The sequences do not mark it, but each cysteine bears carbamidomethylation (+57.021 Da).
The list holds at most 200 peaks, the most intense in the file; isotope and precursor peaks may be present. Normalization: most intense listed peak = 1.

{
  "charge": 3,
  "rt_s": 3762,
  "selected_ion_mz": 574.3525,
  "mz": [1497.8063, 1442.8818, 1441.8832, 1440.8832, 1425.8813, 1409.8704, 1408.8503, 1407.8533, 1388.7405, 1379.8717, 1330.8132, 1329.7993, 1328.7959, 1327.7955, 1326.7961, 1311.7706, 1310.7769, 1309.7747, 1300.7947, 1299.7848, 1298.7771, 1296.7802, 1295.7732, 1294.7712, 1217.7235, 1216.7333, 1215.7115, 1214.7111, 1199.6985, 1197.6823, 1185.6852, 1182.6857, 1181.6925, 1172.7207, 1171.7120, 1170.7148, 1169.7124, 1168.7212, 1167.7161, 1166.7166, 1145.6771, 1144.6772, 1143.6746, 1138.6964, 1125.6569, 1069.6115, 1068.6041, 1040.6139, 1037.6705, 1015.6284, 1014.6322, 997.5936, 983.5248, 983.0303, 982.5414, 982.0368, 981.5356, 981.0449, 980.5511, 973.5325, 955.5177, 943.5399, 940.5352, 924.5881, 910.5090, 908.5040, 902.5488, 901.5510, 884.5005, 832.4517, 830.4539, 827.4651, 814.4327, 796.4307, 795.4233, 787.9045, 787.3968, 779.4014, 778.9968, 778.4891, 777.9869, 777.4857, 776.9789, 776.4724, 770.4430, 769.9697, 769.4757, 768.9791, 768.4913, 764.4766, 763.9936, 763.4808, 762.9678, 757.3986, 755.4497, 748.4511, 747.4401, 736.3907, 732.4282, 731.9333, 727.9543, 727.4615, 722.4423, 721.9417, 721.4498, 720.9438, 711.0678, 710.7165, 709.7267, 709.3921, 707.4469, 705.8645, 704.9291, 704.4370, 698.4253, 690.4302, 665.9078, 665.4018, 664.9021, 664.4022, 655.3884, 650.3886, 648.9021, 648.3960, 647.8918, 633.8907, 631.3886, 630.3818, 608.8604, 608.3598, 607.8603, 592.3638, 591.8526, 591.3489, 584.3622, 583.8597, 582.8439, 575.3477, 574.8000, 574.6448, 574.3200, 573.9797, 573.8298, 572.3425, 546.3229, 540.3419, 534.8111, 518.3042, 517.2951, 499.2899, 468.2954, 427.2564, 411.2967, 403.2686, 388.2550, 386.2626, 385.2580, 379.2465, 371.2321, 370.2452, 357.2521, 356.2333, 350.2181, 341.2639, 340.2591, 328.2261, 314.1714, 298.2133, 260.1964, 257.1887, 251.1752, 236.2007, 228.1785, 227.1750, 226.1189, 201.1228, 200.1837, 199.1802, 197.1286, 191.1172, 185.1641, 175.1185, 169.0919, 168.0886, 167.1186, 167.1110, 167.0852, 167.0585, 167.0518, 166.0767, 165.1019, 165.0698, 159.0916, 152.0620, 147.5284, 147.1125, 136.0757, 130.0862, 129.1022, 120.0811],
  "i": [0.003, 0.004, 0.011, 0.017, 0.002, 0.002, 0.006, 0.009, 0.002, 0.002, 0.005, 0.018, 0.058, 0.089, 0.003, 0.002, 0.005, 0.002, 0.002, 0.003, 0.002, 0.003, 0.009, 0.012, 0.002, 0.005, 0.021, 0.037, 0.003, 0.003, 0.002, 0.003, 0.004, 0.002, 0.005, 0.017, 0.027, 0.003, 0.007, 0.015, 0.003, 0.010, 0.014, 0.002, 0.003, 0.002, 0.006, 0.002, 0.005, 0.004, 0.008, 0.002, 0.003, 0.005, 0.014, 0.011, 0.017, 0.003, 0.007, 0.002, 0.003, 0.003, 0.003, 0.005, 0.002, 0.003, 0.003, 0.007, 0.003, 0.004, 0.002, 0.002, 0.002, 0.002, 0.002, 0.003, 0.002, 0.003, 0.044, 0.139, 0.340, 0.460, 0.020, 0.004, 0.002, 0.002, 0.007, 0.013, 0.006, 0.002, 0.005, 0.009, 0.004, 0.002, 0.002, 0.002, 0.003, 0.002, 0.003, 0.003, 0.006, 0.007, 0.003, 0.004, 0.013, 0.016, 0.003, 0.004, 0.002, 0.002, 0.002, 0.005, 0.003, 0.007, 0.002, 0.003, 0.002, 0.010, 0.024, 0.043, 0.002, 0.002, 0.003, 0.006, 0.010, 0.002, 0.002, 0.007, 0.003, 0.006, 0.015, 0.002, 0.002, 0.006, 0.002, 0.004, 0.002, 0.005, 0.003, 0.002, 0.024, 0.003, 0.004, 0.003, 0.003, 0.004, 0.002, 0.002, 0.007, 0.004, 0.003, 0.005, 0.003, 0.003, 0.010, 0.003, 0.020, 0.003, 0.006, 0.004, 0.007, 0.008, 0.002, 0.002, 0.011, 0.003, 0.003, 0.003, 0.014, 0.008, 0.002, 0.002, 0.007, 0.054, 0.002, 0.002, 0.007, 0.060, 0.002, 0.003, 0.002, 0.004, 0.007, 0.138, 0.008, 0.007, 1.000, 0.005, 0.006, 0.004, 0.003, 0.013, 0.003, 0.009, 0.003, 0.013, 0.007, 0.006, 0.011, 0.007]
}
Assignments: no ion series assigned
Possible identities: unknown
Neutral mass: 1720.036 Da

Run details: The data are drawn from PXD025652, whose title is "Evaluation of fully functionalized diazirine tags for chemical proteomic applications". The biological source of the sample is Homo sapiens. enzyme=trypsin. The fragmentation method was HCD, and the measurements were made on Orbitrap Fusion Lumos.